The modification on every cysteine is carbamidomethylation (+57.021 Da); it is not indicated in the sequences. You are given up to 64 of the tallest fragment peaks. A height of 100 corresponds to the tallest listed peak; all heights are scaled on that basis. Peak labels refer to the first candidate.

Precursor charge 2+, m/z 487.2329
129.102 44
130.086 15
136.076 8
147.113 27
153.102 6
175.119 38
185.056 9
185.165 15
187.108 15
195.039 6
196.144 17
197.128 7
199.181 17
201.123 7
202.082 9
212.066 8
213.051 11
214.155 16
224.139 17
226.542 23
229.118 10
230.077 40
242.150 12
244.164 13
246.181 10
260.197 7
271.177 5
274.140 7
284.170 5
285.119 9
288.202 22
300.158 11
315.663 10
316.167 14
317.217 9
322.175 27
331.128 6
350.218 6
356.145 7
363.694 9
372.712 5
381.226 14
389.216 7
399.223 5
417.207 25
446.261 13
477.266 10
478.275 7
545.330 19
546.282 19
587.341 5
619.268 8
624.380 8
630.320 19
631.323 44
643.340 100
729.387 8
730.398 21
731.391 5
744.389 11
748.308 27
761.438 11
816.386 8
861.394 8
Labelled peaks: y5 643.34; b2 230.08; y1 175.12; y5^2 322.18; y2 288.20; y4 546.28; b2-17 213.05; y6 744.39; a2 202.08; y6-18^2 363.69; b2-18 212.07; int(PEE) 356.15; b3 331.13; y2-17 271.18
Assignment: DNTPEEIR
Conf.: near certain, 98%
Modified residues: none
Monoisotopic mass: 972.4512 Da
Precursor mass error: +0.0 ppm
Matched intensity: 32%
Bonds covered: 5 of 7
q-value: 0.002
Source protein: Ornithine carbamoyltransferase (argF, A0ABX5QQI8)
Specificity: one end was not made by the enzyme
Order not fixed by the main ion series: D1-N2

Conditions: The biological source of the sample is Fervidobacterium changbaicum. Experimental condition: strain: CBS-1; genome: CP026721. Cleavage enzyme: trypsin. MS instrument: Orbitrap Exploris 480.